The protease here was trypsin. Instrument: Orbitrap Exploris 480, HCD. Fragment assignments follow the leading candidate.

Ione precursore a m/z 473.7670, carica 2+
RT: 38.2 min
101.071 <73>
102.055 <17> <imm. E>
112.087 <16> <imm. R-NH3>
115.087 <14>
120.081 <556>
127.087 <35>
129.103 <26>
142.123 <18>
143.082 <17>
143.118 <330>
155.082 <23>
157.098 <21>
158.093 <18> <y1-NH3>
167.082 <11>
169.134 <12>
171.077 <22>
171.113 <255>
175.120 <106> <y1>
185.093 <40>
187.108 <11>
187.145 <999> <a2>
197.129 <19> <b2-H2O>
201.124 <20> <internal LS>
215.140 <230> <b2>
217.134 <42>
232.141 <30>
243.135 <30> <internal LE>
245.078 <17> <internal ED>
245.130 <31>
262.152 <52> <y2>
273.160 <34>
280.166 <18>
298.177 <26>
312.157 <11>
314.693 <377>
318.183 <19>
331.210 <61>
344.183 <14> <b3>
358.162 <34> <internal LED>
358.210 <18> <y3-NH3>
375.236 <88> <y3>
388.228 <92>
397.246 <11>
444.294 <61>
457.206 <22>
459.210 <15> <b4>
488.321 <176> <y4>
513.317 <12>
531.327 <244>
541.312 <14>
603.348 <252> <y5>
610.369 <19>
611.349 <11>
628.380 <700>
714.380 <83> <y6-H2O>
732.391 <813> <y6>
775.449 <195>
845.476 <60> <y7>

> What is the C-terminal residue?
R (arginine).

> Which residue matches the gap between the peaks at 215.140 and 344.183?
gap=129.043; residue=glutamate (E); residue mass=129.043

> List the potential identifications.
TLEDILSR, 99%

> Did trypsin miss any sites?
No site was missed.

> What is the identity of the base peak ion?
Peak at m/z 187.145, assigned a2: the first 2 residues (TL), charge 1+, minus CO.

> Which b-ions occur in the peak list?
b2, b3 and b4.

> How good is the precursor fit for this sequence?
The calculated m/z is 473.7638, so the error is +6.7 ppm.